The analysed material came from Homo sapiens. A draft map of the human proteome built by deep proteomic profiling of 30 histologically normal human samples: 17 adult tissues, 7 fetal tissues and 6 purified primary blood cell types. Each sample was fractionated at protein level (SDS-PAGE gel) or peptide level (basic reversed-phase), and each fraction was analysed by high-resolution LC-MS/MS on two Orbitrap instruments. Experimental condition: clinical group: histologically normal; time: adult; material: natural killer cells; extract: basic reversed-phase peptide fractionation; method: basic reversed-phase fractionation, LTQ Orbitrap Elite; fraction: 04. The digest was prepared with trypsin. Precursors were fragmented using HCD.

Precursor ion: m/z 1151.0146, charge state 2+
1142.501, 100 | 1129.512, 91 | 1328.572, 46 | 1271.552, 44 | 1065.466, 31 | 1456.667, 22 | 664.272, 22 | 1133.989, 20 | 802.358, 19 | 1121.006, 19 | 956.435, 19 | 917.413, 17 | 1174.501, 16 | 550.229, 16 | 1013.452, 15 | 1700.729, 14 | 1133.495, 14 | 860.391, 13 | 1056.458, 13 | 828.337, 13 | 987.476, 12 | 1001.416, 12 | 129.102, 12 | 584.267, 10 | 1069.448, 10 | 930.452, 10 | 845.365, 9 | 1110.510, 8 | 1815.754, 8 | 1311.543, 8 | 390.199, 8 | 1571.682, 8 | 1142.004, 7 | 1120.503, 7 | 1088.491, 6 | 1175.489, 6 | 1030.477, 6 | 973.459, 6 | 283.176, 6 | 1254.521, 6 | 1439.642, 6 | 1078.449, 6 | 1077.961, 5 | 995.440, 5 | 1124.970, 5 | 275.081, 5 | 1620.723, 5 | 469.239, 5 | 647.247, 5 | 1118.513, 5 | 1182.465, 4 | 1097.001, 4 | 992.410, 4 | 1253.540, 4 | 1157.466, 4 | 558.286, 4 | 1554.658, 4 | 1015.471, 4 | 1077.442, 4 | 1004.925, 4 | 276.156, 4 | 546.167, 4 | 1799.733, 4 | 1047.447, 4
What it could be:
  (carb)-KKGEDEDKGPPC(cam)GPVNC(cam)NEK: very high, 99%
PTMs: carbamylation on the N-terminus, carbamidomethylation on C12 and carbamidomethylation on C17
Chemical formula: C92H149N29O36S2
Intensity explained: 66%
Cleavages seen: 17 of 19
Observed mass: 2300.015 Da
Annotated peaks:
1142.501, 100 (parent-NH3++) | 1129.512, 91 (n/a) | 1328.572, 46 (y12) | 1271.552, 44 (y11) | 1065.466, 31 (y19++) | 1456.667, 22 (y13) | 664.272, 22 (y5) | 1133.989, 20 (n/a) | 802.358, 19 (n/a) | 1121.006, 19 (n/a) | 956.435, 19 (n/a) | 917.413, 17 (y8) | 1174.501, 16 (y10) | 550.229, 16 (y4) | 1013.452, 15 (n/a) | 1700.729, 14 (y15) | 1133.495, 14 (n/a) | 860.391, 13 (y7) | 1056.458, 13 (y19-H2O++) | 828.337, 13 (b7-NH3) | 987.476, 12 (n/a) | 1001.416, 12 (y18++) | 129.102, 12 (y1-H2O) | 584.267, 10 (b5-NH3) | 1069.448, 10 (b19-NH3++) | 930.452, 10 (n/a) | 845.365, 9 (b7) | 1110.510, 8 (b10-NH3) | 1815.754, 8 (y16) | 1311.543, 8 (y12-NH3) | 390.199, 8 (y3) | 1571.682, 8 (y14) | 1142.004, 7 (parent-H2O++) | 1120.503, 7 (n/a) | 1088.491, 6 (n/a) | 1175.489, 6 (n/a) | 1030.477, 6 (b9) | 973.459, 6 (b8) | 283.176, 6 (b2-NH3) | 1254.521, 6 (y11-NH3) | 1439.642, 6 (y13-NH3) | 1078.449, 6 (n/a) | 1077.961, 5 (b19++) | 995.440, 5 (n/a) | 1124.970, 5 (n/a) | 275.081, 5 (NC(cam) internal) | 1620.723, 5 (b15-NH3) | 469.239, 5 (b4-NH3) | 647.247, 5 (y5-NH3) | 1118.513, 5 (n/a) | 1182.465, 4 (n/a) | 1097.001, 4 (n/a) | 992.410, 4 (y18-H2O++) | 1253.540, 4 (y11-H2O) | 1157.466, 4 (y10-NH3) | 558.286, 4 (n/a) | 1554.658, 4 (y14-NH3) | 1015.471, 4 (n/a) | 1077.442, 4 (y9) | 1004.925, 4 (b18-NH3++) | 276.156, 4 (y2) | 546.167, 4 (n/a) | 1799.733, 4 (n/a) | 1047.447, 4 (n/a)